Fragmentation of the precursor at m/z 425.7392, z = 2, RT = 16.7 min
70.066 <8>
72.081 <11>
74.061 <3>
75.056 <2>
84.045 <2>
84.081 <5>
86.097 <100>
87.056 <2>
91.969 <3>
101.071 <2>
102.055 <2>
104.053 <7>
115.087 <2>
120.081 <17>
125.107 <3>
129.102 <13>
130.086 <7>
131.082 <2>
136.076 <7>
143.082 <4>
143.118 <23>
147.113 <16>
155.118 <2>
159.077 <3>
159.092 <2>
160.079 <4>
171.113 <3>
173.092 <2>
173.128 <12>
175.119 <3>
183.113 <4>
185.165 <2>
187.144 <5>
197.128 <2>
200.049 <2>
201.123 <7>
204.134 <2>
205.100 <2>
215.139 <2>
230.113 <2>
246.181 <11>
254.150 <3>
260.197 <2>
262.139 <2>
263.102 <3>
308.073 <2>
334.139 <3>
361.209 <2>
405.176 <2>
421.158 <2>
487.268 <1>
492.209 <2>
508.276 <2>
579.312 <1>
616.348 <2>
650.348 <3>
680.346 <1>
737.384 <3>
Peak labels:
- y1 +K, 147.113
- y2 +V, 246.181
- y3 +D, 361.209
- y4 +F, 508.276
- y5 +A, 579.312
- y6 +A, 650.348
- y7 +S, 737.384
- b2 +LS, 201.123
- y1-18, 129.102
- y1-17, 130.086
- b2-18, 183.113
- b3-18, 254.150
- a2, 173.128
- AA-28 internal, 115.087
- SA-28 internal, 131.082
- AA internal, 143.082
- SA internal, 159.077
- SAA internal, 230.113
- FD internal, 263.102
- AFD internal, 334.139
- AAFD internal, 405.176
- immonium V, 72.081
- immonium K-17, 84.081
- immonium L/I, 86.097
- immonium F, 120.081
Peptide: LSAAFDVK
Posterior probability: 0.99
Formula: C39H63N9O12
Precursor mass error: +5.0 ppm
Intensity explained: 68%
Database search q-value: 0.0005
Observed mass: 849.464 Da
Stretches of unproven order: none

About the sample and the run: For digestion, trypsin was used. These are HCD spectra acquired on Q Exactive.